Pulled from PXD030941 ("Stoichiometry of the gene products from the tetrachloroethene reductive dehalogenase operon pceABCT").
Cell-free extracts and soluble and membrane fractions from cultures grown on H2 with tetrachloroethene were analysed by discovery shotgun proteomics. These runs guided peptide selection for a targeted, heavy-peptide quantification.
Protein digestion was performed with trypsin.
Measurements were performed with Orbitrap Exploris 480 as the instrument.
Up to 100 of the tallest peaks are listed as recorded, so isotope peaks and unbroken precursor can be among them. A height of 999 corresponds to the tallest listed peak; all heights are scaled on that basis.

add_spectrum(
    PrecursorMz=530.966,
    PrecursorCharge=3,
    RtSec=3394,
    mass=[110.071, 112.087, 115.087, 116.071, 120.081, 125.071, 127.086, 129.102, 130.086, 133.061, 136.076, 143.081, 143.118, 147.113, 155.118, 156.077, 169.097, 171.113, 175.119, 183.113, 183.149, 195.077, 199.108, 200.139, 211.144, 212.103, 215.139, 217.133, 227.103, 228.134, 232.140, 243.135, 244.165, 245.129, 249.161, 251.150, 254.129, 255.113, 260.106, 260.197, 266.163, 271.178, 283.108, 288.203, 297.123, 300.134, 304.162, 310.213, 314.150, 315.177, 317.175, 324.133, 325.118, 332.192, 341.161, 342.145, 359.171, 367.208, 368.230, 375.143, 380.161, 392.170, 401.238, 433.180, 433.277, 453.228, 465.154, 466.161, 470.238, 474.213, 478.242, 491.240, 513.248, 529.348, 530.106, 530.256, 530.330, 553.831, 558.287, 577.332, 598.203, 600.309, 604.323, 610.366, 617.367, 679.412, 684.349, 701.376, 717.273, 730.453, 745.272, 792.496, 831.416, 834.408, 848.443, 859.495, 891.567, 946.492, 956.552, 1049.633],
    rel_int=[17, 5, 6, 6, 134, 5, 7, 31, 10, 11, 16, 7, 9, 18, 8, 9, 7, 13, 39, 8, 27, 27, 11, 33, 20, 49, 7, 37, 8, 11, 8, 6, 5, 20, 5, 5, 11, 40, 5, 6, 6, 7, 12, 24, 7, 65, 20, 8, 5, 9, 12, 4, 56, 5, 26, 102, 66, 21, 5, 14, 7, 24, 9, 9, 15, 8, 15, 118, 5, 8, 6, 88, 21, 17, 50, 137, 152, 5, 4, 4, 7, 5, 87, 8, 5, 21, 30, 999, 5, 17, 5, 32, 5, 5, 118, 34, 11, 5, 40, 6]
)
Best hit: NLAADGGTVLFVGTKK
Probability: 0.90
Theoretical neutral mass: 1589.8777 Da
Intensity explained: 10%
Bonds covered: 8 of 15
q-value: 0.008
Neutral mass: 1589.876 Da
Ion assignments:
- 120.081: immonium F
- 129.102: y1-H2O
- 130.086: y1-NH3
- 147.113: y1
- 200.139: a2
- 228.134: b2
- 271.178: a3
- 433.277: y4
- 553.831: y11²⁺
- 679.412: y6
- 792.496: y7
- 891.567: y8
- 1049.633: y10